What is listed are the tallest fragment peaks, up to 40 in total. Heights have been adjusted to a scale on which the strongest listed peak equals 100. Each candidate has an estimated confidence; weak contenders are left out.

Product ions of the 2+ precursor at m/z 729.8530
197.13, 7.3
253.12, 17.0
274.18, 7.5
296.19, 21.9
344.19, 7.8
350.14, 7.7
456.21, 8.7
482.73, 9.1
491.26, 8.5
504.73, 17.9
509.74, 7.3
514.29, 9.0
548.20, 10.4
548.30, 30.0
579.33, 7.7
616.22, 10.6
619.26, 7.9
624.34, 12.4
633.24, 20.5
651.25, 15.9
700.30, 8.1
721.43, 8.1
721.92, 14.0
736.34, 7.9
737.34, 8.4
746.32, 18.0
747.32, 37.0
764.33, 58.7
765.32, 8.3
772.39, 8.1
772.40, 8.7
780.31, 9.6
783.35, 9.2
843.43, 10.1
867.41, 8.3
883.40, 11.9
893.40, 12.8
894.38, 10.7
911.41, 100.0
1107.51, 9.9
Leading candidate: QFC[Carbamidomethyl]QSLFPVVAY (prob. 0.90)
Modified residues: carbamidomethylation on C3; Calculated mass: 1457.7013 Da; Backbone bonds with an ion: 5 of 11; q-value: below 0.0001; Protein: Spermidine synthase (SRM, P19623); Protein's organism: Homo sapiens; Specificity: one end was not made by the enzyme
Peak annotations: y2 (253.12); PVV internal (296.19); y5 (548.30); b5-H2O (633.24); b5 (651.25); a6 (736.34); b6-H2O (746.32); b6-NH3 (747.32); b6 (764.33); b7-H2O (893.40); b7-NH3 (894.38); b7 (911.41); b9 (1107.51)

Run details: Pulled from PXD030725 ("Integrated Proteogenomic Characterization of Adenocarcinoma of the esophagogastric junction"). Material from Homo sapiens was analysed. Sample details: material: esophagogastric junction tissue. Digested with trypsin. Note that the instrument was autoflex.